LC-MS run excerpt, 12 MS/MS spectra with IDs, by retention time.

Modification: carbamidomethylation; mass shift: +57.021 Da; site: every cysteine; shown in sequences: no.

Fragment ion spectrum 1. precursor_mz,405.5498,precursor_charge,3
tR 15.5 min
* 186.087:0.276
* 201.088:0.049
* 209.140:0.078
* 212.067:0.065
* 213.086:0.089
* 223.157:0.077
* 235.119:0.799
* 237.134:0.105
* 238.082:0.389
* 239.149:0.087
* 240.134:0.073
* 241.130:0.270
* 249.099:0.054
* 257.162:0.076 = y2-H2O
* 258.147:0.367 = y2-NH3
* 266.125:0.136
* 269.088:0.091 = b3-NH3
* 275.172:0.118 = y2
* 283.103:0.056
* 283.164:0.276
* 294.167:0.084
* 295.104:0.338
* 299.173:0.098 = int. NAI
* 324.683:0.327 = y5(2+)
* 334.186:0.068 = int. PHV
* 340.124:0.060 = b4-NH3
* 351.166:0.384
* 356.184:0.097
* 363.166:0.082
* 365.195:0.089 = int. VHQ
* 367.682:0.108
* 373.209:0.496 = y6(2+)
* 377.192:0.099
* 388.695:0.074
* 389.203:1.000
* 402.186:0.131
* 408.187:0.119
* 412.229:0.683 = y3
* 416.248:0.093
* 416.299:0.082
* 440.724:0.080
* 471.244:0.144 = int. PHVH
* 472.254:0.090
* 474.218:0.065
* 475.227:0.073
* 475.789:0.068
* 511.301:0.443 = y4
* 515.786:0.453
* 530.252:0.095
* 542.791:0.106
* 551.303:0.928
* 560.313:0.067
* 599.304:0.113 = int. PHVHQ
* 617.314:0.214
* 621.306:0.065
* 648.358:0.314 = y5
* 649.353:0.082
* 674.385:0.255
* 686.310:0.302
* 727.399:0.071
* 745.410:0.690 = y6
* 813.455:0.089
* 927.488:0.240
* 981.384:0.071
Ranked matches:
1. GNNAIPHVHQK (99%)
Formula: C52H83N19O15
Backbone bonds with an ion: 5 of 10
Neutral mass: 1213.628 Da

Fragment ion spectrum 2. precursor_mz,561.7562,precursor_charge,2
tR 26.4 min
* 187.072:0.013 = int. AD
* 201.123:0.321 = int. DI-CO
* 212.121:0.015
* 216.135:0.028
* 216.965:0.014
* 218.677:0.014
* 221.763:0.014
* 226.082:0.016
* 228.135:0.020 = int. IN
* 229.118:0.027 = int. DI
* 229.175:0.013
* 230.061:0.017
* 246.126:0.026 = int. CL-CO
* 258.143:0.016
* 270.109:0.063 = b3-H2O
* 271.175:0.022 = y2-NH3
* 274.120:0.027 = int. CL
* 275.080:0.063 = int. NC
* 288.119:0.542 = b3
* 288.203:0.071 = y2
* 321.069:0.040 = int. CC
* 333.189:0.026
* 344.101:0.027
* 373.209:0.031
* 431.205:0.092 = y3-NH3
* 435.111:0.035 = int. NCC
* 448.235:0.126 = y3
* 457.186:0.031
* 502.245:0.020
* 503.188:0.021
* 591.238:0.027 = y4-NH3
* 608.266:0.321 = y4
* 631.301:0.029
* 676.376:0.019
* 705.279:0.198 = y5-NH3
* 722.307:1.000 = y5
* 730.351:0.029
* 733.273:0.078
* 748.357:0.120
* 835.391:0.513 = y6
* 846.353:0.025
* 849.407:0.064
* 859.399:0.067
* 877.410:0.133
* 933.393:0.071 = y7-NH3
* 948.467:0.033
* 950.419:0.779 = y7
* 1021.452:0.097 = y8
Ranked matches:
1. TADINCCLR (99%)
Formula: C43H75N15O16S2
Backbone bonds with an ion: 7 of 8
Neutral mass: 1121.498 Da

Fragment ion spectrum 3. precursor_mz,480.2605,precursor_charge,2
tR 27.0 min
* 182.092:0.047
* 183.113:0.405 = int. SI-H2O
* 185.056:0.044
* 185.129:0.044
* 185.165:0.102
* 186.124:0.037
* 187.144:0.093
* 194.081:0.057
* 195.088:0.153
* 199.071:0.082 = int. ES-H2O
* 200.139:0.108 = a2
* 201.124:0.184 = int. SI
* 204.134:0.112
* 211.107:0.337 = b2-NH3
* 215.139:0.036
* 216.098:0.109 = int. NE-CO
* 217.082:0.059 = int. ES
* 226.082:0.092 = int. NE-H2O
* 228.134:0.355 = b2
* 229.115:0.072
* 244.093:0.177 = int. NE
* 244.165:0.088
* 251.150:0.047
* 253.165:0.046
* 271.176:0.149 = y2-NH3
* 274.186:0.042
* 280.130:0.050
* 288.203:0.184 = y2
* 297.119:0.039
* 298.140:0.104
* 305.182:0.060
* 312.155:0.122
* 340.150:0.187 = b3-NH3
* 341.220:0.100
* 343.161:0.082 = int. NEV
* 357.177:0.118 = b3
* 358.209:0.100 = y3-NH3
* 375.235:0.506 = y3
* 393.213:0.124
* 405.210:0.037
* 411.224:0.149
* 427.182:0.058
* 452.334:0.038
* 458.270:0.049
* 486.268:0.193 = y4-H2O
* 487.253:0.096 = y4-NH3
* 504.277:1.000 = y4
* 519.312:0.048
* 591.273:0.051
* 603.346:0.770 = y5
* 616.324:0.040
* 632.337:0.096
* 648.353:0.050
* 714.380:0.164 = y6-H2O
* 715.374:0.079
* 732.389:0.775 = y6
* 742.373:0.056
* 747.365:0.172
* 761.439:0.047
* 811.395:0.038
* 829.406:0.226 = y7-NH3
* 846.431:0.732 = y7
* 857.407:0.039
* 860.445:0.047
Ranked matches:
1. LNEVESIR (99%)
Formula: C40H70N12O15
Backbone bonds with an ion: 6 of 7
Neutral mass: 958.506 Da
Likely co-fragmented peptide: VIDNLTER (2+, m/z 480.26): 405.210 y3, 632.337 y5, 747.365 y6, 860.445 y7

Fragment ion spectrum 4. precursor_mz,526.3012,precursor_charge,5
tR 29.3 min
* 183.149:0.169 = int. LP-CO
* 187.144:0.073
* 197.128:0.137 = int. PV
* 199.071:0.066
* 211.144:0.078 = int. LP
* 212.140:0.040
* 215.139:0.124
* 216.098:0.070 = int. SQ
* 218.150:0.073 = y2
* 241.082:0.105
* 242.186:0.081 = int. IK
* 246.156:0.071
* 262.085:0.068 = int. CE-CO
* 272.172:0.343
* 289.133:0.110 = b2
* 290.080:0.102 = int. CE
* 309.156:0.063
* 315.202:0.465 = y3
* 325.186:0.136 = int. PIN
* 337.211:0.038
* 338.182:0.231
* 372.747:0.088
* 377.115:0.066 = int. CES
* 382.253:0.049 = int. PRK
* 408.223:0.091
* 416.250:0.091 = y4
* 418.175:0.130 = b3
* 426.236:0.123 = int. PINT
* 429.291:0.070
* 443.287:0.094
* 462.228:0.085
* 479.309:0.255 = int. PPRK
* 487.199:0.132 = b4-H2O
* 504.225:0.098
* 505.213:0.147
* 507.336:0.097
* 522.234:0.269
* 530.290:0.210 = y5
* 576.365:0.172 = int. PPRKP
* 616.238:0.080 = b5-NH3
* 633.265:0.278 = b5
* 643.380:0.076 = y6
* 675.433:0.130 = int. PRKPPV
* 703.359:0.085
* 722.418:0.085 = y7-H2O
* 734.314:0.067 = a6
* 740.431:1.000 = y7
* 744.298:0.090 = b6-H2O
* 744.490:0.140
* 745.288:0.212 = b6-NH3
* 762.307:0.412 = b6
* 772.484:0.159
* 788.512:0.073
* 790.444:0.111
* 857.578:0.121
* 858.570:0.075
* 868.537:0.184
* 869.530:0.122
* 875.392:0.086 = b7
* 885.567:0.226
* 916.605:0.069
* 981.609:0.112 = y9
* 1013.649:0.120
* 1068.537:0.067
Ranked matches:
1. KCESQELPPRKPPVIKPINTPAK (99%)
Formula: C117H199N33O33S
Backbone bonds with an ion: 12 of 22
Neutral mass: 2626.470 Da

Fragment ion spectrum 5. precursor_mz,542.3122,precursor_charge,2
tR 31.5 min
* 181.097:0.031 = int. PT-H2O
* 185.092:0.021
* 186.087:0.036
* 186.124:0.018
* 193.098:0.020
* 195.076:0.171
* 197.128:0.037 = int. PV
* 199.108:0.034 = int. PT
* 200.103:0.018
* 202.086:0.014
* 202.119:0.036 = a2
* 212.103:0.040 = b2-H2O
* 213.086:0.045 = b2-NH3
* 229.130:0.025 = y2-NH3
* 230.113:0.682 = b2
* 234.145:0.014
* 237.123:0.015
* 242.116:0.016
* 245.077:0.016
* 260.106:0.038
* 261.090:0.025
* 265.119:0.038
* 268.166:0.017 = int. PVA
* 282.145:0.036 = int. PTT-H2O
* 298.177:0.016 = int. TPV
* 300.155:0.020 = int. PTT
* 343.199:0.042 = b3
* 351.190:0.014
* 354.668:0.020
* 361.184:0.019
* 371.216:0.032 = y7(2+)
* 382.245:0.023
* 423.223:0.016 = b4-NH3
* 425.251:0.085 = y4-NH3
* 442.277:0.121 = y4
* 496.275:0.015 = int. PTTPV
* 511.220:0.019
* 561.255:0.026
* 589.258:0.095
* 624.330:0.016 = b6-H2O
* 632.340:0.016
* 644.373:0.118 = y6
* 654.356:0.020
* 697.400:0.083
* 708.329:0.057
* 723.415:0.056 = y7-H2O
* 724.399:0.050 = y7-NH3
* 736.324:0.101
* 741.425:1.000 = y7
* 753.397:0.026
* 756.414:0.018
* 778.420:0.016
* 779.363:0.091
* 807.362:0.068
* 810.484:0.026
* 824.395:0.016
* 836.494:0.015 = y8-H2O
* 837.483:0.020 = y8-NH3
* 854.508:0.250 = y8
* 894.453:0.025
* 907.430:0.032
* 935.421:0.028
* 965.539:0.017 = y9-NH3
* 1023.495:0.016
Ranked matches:
1. TQLPTTPVAR (90%)
Formula: C47H82N14O15
Backbone bonds with an ion: 4 of 9
Neutral mass: 1082.610 Da

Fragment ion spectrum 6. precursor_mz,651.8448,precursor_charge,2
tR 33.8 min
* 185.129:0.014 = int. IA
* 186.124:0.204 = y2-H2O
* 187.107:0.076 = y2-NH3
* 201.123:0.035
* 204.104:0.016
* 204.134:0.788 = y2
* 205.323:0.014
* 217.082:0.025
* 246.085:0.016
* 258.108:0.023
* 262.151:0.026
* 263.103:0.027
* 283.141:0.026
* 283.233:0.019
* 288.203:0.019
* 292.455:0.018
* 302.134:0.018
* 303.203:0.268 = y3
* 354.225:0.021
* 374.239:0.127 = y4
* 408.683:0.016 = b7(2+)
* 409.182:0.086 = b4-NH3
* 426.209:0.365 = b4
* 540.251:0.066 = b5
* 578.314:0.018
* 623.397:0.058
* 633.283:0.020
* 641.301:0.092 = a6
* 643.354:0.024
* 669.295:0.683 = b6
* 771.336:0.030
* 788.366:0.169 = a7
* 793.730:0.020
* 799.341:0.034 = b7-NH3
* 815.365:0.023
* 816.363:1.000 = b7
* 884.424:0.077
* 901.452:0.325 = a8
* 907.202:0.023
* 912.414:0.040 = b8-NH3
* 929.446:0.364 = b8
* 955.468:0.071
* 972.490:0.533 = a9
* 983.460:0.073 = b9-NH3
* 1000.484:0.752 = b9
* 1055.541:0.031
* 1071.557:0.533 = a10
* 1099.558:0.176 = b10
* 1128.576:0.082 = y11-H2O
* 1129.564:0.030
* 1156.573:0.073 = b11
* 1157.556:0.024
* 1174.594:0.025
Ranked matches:
1. RGPDNEFIAVGK (99%)
Formula: C57H91N17O18
Backbone bonds with an ion: 8 of 11
Neutral mass: 1301.675 Da

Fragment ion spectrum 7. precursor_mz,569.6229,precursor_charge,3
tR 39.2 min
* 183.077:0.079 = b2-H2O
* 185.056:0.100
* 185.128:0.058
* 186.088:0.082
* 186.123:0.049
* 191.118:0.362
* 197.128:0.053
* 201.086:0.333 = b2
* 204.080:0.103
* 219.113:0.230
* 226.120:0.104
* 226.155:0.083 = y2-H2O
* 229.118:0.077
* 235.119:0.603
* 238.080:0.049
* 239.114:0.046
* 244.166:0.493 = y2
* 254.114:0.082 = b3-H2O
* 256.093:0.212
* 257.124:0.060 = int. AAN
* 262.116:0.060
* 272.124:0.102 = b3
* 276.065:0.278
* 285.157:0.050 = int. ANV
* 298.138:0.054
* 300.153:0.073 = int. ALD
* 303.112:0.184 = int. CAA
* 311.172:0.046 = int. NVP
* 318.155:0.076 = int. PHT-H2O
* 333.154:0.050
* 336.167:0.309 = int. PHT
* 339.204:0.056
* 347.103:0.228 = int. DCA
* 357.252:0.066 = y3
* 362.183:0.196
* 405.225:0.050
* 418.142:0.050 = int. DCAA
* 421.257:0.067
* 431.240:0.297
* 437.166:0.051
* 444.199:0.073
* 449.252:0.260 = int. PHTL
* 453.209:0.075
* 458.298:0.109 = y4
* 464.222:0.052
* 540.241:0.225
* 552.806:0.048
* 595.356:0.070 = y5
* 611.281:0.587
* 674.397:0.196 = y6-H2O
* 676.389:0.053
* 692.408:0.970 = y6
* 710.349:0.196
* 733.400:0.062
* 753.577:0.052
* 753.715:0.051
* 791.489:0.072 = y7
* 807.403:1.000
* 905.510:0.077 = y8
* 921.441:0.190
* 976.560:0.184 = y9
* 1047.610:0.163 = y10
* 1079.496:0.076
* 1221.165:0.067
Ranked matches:
1. EAALDCAANVPHTLPK (99%)
Formula: C73H119N21O24S
Backbone bonds with an ion: 11 of 15
Neutral mass: 1705.847 Da
Likely co-fragmented peptide: AFNPVASYDR (2+, m/z 570.28): 219.113 b2, 333.154 b3, 453.209 y3, 540.241 y4, 611.281 y5, 710.349 y6, 807.403 y7, 921.441 y8

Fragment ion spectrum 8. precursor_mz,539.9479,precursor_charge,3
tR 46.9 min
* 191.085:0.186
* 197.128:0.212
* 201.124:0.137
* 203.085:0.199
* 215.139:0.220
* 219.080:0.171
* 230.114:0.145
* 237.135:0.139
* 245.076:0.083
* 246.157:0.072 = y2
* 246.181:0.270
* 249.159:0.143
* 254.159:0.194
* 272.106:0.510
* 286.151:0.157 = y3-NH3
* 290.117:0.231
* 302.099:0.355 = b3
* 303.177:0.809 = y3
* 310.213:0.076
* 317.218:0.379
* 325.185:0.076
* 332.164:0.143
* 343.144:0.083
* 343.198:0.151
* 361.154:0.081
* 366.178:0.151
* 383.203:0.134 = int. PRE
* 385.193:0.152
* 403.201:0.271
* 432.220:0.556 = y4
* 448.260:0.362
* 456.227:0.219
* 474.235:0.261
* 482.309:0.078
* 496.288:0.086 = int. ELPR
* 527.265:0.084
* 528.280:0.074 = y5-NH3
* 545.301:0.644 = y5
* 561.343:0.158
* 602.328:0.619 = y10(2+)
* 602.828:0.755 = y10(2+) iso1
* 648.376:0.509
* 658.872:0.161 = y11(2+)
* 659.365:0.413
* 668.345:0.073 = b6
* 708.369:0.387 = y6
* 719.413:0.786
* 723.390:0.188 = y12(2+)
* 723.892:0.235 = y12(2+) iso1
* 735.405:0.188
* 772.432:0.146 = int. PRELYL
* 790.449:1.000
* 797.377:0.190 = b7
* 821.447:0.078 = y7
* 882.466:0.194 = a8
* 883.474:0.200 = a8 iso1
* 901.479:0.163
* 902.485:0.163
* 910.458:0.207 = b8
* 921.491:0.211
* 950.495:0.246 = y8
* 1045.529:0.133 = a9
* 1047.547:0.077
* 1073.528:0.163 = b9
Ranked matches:
1. GDELPRELYLEGAR (99%)
Formula: C70H112N20O24
Backbone bonds with an ion: 10 of 13
Neutral mass: 1616.822 Da

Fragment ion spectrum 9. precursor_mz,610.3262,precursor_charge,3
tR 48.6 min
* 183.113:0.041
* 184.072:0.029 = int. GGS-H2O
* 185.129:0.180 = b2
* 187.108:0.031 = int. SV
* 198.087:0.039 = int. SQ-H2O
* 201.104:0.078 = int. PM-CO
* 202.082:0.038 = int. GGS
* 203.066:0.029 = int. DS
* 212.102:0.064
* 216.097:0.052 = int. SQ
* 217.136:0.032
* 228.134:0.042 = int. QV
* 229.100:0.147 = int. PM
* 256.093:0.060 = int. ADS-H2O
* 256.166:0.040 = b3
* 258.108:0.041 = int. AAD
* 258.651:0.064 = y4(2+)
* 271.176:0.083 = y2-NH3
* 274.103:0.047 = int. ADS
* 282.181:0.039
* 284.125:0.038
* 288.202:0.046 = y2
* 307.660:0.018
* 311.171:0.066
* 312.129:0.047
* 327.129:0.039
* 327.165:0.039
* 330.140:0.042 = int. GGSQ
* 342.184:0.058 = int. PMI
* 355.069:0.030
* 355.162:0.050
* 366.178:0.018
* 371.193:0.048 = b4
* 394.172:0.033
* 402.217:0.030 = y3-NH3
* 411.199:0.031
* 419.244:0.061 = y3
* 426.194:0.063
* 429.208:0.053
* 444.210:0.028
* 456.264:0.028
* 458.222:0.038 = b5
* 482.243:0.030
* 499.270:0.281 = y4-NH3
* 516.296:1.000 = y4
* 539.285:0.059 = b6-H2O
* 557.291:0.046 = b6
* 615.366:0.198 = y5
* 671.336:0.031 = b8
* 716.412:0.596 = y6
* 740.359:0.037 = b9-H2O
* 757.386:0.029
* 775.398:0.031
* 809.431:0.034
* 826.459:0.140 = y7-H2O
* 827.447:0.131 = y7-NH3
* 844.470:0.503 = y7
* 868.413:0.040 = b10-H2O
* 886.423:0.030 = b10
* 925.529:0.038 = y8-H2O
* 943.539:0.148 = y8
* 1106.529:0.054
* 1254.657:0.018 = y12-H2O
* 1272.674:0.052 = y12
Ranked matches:
1. LAADSVGGSQVQTVPMIR (99%)
Formula: C77H133N23O26S
Backbone bonds with an ion: 13 of 17
Neutral mass: 1827.957 Da

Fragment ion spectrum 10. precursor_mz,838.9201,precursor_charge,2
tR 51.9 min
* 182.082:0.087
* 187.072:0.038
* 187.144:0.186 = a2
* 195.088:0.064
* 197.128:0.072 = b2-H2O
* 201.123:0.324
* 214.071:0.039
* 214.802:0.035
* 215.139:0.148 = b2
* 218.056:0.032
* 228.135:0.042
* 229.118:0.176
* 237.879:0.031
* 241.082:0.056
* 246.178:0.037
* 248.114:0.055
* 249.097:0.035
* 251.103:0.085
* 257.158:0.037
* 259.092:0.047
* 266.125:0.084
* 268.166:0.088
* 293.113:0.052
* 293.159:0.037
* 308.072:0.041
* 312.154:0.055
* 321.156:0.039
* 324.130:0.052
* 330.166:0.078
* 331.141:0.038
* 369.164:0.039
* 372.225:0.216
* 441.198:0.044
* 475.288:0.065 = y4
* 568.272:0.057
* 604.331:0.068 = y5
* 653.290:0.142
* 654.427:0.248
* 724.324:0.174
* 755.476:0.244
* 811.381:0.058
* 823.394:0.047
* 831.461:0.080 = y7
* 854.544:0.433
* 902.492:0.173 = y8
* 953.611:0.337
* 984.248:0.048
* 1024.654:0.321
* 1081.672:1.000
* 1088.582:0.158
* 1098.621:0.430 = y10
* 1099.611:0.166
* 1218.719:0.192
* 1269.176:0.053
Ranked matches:
1. TLGCM[+15.9949]PVANLENLTK (90%)
Formula: C70H121N19O24S2
Backbone bonds with an ion: 6 of 14
Neutral mass: 1675.826 Da
Likely co-fragmented peptide: DITEHGAVVTPVALVR (2+, m/z 838.97): 229.118 b2, 330.166 b3, 653.290 b6, 654.427 y6, 724.324 b7, 755.476 y7, 823.394 b8, 854.544 y8, 953.611 y9, 1024.654 y10, 1081.672 y11

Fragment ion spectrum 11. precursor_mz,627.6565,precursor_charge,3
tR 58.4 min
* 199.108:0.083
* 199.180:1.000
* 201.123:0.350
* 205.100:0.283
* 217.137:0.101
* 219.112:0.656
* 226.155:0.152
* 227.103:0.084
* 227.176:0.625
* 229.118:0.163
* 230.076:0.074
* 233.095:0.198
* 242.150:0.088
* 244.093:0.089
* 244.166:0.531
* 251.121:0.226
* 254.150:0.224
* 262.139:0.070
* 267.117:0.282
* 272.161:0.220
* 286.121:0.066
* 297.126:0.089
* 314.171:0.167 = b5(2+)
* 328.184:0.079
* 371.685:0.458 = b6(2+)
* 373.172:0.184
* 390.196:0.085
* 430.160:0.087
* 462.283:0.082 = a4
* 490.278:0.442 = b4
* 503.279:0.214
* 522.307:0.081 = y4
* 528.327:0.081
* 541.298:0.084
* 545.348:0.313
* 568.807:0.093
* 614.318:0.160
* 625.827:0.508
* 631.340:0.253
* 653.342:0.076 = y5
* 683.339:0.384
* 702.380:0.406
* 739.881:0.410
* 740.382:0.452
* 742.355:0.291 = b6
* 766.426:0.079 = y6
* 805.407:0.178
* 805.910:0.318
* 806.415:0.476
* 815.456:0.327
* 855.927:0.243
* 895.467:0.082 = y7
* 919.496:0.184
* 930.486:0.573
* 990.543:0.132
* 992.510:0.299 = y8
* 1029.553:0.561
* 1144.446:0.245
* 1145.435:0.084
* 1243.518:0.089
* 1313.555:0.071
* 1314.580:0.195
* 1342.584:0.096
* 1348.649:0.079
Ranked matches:
1. RVYAHDFPELMALYR (90%)
Formula: C87H129N23O22S
Backbone bonds with an ion: 8 of 14
Neutral mass: 1879.948 Da
Likely co-fragmented peptide: LLVDLAQLQDK (2+, m/z 628.37): 227.176 b2, 262.139 y2, 390.196 y3, 503.279 y4, 631.340 y5, 702.380 y6, 815.456 y7, 930.486 y8, 1029.553 y9

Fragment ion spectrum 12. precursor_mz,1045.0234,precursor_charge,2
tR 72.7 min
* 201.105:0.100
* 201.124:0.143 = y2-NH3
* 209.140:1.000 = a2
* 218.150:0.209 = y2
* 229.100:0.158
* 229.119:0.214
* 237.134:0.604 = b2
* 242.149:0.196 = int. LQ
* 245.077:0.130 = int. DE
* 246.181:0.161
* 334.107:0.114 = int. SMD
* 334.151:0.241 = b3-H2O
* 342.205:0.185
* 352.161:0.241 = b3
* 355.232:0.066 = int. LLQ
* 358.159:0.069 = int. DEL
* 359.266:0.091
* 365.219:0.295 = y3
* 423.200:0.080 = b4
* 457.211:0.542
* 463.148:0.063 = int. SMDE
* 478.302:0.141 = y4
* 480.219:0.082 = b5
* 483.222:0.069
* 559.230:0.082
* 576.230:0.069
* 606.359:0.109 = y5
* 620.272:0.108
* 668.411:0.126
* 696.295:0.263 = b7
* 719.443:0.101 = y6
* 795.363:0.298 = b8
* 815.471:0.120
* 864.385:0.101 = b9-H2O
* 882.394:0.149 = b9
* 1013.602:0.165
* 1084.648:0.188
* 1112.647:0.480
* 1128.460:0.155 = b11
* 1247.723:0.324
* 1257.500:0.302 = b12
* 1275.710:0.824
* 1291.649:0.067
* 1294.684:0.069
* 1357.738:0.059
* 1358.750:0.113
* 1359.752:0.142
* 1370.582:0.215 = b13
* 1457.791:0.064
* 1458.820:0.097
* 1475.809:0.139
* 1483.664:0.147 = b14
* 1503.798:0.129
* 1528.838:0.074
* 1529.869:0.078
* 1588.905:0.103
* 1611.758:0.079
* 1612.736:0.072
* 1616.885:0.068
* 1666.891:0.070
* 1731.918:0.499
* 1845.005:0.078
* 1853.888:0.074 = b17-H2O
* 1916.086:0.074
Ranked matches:
1. HVDAGTDVSMDELLQIFAK (99%)
Formula: C91H145N23O31S
Backbone bonds with an ion: 14 of 18
Neutral mass: 2088.032 Da

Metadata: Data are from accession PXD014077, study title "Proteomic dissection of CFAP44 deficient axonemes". organism=Leishmania mexicana MHOM/GT/2001/U1103. Sample conditions: strain: MHOM/GT/2001/U1103 Cas9 T7; material: flagellar skeletons (axonemes) of promastigotes; genotype: parental (Cas9 T7); extract: detergent- and salt-insoluble flagellar skeleton fraction. The protease used was trypsin. The instrument in this experiment was Q Exactive; ions were fragmented by HCD.